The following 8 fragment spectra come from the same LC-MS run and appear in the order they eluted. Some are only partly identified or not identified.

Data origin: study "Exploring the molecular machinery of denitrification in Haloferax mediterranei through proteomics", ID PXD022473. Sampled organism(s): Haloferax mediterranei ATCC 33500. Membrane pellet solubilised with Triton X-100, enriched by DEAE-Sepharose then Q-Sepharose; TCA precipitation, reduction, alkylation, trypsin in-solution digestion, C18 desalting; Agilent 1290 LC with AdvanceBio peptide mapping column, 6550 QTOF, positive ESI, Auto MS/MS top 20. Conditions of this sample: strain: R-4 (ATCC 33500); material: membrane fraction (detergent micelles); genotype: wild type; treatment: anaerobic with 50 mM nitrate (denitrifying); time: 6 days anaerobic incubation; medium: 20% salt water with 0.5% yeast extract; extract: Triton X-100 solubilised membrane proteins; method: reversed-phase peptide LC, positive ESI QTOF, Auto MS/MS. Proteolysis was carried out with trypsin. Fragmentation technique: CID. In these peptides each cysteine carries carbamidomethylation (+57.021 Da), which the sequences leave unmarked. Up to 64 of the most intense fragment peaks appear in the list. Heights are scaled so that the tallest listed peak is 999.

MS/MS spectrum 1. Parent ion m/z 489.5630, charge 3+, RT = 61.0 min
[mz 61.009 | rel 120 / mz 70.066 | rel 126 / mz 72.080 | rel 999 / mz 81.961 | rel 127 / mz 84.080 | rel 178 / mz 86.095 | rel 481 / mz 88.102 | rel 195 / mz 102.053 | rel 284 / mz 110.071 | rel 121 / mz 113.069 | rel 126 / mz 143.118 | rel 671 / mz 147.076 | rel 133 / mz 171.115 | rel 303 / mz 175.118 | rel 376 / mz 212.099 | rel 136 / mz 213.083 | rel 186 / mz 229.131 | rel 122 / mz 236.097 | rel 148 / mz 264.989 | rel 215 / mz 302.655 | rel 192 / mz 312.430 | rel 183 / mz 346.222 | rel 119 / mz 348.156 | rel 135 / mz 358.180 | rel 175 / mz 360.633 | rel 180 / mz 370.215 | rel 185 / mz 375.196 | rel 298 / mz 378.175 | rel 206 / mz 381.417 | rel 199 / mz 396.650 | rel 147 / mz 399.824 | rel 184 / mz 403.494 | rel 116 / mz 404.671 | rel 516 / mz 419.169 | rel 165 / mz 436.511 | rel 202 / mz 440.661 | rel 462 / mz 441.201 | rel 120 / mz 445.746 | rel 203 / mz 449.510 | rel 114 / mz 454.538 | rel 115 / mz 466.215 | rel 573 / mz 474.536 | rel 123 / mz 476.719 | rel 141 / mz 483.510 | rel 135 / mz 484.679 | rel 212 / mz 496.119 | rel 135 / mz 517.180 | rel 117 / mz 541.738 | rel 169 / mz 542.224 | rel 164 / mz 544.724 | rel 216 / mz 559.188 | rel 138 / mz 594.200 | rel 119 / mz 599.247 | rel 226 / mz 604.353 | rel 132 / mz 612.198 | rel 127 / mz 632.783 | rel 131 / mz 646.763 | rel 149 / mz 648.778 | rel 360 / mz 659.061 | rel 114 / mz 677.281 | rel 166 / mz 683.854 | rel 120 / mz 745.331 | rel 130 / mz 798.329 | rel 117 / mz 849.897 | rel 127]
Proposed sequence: no confident match

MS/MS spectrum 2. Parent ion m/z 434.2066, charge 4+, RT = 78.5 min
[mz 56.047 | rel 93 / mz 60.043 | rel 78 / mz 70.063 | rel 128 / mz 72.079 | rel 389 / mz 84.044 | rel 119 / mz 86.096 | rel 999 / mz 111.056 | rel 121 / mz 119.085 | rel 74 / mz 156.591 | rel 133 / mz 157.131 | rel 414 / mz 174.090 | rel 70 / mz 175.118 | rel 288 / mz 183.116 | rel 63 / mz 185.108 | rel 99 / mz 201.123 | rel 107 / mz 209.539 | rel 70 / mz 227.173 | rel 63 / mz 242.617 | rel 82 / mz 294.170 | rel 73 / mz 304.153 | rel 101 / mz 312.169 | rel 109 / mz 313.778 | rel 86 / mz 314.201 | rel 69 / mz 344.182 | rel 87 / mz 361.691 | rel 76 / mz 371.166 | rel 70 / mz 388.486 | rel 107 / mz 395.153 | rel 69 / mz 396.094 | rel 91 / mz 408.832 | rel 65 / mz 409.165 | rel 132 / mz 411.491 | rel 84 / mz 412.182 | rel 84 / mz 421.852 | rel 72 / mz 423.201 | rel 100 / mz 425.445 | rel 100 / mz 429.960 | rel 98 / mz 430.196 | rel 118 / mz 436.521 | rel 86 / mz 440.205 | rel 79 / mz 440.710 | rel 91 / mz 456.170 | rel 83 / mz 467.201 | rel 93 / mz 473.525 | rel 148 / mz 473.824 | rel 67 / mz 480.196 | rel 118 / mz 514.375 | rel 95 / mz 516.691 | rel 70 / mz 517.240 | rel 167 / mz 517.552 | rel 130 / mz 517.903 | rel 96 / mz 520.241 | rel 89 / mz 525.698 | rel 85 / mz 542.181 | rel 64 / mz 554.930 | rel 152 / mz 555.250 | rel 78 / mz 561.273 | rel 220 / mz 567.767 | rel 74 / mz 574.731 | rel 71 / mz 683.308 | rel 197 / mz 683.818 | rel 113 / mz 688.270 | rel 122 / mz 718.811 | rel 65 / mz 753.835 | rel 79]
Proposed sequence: AILETLAEIEEDGHR, carrying a calcium ion in place of two protons (+37.947 Da) at an undetermined site, 90%
Peak identities:
175.118: y1
156.591: y2²⁺
242.617: y4²⁺
436.521: y11³⁺
718.811: y12²⁺
517.240: y13³⁺
554.930: y14³⁺
467.201: y4-NH3
157.131: a2
344.182: internal-LET
84.044: imm E-H2O
86.096: imm L/I

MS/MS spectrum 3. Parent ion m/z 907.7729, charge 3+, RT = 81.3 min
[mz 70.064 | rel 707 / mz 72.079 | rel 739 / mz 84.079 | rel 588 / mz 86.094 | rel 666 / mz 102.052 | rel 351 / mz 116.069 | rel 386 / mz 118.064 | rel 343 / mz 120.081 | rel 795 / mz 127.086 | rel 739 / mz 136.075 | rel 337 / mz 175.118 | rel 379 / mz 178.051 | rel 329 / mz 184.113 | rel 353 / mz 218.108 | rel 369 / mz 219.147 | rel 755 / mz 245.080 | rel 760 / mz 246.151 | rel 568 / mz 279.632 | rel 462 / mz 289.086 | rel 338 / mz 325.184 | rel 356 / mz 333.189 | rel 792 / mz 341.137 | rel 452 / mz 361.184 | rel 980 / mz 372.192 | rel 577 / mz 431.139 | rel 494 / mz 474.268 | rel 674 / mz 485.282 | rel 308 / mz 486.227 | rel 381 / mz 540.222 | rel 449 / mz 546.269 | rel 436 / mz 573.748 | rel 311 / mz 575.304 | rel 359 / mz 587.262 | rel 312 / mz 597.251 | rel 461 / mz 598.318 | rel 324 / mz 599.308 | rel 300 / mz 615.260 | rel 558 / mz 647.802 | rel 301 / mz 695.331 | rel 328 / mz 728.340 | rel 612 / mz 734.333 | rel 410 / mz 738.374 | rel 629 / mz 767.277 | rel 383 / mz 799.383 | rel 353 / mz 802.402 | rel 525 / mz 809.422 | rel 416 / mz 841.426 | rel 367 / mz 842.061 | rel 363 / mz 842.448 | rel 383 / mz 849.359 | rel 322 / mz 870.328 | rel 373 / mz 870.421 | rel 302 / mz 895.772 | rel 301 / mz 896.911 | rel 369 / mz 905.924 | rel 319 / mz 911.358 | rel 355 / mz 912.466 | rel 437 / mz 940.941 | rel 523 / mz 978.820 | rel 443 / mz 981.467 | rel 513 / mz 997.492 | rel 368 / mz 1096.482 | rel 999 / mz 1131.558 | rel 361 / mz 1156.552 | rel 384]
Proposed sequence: LDEDAALLAADGVAEK[Carbamyl]DGDAYTIDAR, 90%
Peak identities:
175.118: y1
246.151: y2
361.184: y3
474.268: y4
575.304: y5
738.374: y6
809.422: y7
981.467: y9
1096.482: y10
734.333: y13²⁺
940.941: y18²⁺
997.492: y19²⁺
615.260: b6
728.340: b7
841.426: b8
912.466: b9
896.911: y17-NH3²⁺
597.251: b6-H2O
587.262: a6
431.139: internal-DEDA
72.079: imm V
86.094: imm L/I
136.075: imm Y

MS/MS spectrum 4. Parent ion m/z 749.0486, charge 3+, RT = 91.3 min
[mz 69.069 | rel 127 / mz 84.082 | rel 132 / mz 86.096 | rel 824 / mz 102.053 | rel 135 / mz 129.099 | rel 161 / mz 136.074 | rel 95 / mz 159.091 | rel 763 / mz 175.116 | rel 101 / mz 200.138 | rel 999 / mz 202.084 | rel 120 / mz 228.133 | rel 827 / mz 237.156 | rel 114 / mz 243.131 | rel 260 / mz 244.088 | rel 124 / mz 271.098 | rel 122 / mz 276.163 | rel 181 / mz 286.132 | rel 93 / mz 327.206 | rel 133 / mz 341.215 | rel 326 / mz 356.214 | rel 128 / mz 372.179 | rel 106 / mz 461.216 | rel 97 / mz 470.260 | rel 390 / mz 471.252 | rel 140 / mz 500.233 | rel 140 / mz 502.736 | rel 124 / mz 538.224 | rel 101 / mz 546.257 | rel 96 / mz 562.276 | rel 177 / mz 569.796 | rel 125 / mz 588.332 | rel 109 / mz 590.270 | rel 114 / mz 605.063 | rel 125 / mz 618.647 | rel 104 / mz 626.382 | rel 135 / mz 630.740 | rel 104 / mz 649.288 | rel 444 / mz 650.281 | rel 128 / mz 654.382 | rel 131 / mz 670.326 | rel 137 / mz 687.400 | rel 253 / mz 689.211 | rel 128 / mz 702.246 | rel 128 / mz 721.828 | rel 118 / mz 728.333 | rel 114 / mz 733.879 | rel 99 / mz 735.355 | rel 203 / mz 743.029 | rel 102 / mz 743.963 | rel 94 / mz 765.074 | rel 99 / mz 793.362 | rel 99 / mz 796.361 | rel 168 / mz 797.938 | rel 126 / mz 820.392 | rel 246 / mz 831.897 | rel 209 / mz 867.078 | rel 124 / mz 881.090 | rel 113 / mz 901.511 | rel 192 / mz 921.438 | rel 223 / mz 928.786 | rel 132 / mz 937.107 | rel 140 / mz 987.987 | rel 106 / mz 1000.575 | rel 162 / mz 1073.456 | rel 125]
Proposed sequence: NILELAGIQDAWTK[Carbamyl]SDGNTR, 90%
Peak identities:
175.116: y1
276.163: y2
649.288: y6
820.392: y7
921.438: y8
461.216: y8²⁺
796.361: y14²⁺
831.897: y15²⁺
228.133: b2
341.215: b3
470.260: b4
654.382: b6
200.138: a2
626.382: a6
743.029: precursor-H2O³⁺
243.131: internal-LE
356.214: internal-ILE
86.096: imm L/I
102.053: imm E
159.091: imm W

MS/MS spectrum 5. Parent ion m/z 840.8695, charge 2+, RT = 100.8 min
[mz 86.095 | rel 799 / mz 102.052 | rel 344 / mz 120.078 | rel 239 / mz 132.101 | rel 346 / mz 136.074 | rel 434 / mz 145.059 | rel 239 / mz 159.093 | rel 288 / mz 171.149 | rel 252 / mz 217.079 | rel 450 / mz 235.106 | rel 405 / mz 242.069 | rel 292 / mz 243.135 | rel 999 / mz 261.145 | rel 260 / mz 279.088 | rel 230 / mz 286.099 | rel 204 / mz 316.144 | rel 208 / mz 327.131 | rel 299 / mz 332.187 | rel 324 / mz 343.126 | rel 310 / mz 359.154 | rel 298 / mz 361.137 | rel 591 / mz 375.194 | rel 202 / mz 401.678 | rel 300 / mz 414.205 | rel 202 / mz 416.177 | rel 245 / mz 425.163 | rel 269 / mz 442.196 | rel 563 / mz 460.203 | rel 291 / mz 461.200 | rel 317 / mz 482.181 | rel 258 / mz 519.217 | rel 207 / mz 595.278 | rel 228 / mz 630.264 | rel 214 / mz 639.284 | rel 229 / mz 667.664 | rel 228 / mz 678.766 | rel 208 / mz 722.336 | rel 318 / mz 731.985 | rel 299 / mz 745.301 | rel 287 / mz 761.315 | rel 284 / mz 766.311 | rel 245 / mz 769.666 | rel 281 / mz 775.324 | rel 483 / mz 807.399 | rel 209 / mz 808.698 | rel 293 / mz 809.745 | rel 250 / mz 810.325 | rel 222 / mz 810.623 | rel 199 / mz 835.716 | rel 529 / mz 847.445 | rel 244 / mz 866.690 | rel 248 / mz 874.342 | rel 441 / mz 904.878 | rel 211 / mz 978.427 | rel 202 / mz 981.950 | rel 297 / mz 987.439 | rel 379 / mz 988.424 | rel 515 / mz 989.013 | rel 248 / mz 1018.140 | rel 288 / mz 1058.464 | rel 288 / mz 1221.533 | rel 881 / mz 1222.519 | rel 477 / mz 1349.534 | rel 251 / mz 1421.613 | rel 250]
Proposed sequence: GSDTVYALEDFEAEL, carrying a sodium ion in place of a proton (+21.982 Da) at an undetermined site, 90%
Peak identities:
132.101: y1
261.145: y2
332.187: y3
630.264: y5
745.301: y6
874.342: y7
987.439: y8
1058.464: y9
1221.533: y10
145.059: b2
361.137: b4
460.203: b5
807.399: b8
1349.534: b12
243.135: y2-H2O
343.126: b4-H2O
442.196: b5-H2O
86.095: imm L/I
136.074: imm Y

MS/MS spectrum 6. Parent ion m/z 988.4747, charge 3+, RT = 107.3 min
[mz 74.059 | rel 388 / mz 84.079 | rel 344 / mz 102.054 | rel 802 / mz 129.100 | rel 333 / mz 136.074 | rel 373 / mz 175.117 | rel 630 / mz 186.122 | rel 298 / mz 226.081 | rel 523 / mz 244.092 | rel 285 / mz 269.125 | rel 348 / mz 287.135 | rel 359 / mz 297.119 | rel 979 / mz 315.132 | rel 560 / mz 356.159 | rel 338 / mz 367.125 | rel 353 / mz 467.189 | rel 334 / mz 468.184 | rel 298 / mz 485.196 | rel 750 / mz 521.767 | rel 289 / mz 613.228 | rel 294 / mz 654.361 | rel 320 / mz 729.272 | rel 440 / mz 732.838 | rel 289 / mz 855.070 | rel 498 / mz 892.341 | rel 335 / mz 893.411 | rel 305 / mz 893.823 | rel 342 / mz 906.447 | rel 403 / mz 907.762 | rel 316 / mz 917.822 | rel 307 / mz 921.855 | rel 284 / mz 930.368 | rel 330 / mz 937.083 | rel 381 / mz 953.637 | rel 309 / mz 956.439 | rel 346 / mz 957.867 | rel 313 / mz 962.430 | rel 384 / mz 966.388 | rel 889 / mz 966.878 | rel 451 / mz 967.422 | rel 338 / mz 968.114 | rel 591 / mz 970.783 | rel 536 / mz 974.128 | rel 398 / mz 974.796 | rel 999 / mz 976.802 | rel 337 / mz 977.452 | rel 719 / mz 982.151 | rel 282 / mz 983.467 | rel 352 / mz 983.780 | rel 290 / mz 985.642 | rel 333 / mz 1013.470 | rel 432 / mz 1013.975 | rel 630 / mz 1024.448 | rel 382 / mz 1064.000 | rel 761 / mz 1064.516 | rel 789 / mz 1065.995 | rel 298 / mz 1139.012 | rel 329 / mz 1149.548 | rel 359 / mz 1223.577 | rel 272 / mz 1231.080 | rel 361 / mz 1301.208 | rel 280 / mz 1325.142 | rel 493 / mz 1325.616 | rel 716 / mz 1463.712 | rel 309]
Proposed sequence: ENASTYK[Carbamyl]TDVLDRIDQDYQDIFDR, 40% / none of these, 60%
Peak identities:
175.117: y1
956.439: y7
906.447: y14²⁺
1013.470: y16²⁺
1064.000: y17²⁺
1149.548: y18²⁺
1231.080: y19²⁺
1325.142: y21²⁺
244.092: b2
315.132: b3
226.081: b2-H2O
297.119: b3-H2O
485.196: b5-H2O
102.054: a1
287.135: a3
74.059: imm T
136.074: imm Y
1013.975: y16²⁺ 13C

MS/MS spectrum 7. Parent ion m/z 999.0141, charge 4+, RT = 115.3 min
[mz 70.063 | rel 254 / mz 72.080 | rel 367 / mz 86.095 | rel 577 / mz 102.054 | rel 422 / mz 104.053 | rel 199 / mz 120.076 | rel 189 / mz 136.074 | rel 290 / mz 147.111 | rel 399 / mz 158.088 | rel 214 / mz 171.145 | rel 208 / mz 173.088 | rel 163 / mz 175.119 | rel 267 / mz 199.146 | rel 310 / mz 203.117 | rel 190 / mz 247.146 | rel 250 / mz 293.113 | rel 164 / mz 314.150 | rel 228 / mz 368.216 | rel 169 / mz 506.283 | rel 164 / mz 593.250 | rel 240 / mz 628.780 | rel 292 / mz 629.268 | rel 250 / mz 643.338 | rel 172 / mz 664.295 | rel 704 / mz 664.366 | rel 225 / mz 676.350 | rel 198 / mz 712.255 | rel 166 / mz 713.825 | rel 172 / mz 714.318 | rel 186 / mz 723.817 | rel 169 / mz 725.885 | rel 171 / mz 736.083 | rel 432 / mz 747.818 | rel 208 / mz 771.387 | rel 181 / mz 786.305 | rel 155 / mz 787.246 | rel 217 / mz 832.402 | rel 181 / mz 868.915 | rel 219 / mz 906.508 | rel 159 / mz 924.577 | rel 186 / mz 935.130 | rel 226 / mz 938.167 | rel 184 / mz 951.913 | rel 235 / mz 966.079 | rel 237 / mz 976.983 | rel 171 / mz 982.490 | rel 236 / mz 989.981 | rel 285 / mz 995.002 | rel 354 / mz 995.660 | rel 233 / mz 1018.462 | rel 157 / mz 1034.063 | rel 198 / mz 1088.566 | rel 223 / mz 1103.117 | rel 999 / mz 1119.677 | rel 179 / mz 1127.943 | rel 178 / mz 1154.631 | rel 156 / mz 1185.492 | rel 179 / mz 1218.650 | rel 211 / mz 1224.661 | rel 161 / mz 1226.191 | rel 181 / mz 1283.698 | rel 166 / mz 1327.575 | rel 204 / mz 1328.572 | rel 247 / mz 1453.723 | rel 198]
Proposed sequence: no peptide assigned

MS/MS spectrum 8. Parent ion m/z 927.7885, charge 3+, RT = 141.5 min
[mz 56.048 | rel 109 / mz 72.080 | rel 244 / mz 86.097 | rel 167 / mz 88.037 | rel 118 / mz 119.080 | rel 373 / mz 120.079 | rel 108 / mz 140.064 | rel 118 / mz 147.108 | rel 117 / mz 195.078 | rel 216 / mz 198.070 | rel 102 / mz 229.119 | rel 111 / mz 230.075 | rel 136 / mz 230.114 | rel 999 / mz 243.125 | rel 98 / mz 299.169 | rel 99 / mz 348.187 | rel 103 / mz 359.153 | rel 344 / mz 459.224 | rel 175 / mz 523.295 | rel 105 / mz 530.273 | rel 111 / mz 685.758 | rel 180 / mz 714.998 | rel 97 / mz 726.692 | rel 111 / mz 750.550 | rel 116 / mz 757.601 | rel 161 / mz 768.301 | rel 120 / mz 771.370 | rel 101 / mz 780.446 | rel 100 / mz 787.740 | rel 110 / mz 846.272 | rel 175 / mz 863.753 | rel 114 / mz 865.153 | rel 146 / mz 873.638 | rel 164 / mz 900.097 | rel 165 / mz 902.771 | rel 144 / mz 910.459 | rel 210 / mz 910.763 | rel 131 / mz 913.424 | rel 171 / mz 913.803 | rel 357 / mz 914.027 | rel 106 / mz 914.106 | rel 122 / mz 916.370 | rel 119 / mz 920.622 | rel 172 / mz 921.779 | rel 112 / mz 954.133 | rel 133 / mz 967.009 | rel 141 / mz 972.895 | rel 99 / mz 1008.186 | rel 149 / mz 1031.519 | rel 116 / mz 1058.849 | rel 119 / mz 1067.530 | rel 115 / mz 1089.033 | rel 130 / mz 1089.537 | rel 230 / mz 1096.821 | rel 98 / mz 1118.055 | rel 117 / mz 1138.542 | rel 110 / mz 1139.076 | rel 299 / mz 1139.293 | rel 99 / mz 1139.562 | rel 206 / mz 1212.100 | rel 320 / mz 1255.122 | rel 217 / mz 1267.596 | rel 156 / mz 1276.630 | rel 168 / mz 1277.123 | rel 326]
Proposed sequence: TQEFVDELDDKLDEIVNKLESMK[Carbamyl], 40% / none of these, 60%
Peak identities:
910.459: y15²⁺
967.009: y16²⁺
1031.519: y17²⁺
1089.033: y18²⁺
1212.100: y20²⁺
1276.630: y21²⁺
230.114: b2
359.153: b3
1267.596: y21-H2O²⁺
921.779: precursor-H2O³⁺
72.080: imm V
86.097: imm L/I
120.079: imm F
1089.537: y18²⁺ 13C
1277.123: y21²⁺ 13C